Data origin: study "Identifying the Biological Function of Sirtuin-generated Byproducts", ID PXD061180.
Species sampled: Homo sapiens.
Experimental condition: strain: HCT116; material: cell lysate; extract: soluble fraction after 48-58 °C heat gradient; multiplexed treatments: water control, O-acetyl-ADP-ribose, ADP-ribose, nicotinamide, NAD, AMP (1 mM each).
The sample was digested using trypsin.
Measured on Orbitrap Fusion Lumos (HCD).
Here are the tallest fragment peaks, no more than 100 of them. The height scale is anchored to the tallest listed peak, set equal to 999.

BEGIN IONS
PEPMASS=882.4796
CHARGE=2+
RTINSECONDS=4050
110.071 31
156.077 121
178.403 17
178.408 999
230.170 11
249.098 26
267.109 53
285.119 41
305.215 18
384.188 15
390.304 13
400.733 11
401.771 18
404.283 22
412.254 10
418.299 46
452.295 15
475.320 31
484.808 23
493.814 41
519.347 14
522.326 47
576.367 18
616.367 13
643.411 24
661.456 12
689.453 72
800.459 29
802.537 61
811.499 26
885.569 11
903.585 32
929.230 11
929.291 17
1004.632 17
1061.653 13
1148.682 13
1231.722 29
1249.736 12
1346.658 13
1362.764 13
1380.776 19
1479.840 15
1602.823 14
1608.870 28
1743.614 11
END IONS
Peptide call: (tmtpro)-ITGIITTGSTMVEH
Confidence: confident, 99%
Modified residues: a TMTpro tag on the N-terminus
Molecular formula: C70[13C]7H131N17[15N]2O25S
Calculated mass: 1762.9460 Da
Error: -0.8 ppm
Explained intensity: 34%
Cleavages seen: 13 of 13
Protein: Discoidin, CUB and LCCL domain-containing protein 2 (DCBLD2, Q96PD2)
Termini: one end was not made by the enzyme
Explained peaks:
immonium H: 110.071
y1: 156.077
y2-H2O: 267.109
y2: 285.119
whole tag: 305.215
y3: 384.188
a1: 390.304
b1: 418.299
b2: 519.347
b3: 576.367
a4: 661.456
b4: 689.453
b5: 802.537
b6-H2O: 885.569
b6: 903.585
b7: 1004.632
b8: 1061.653
b9: 1148.682
b10-H2O: 1231.722
b10: 1249.736
y13: 1346.658
b11-H2O: 1362.764
b11: 1380.776
b12: 1479.840
b13: 1608.870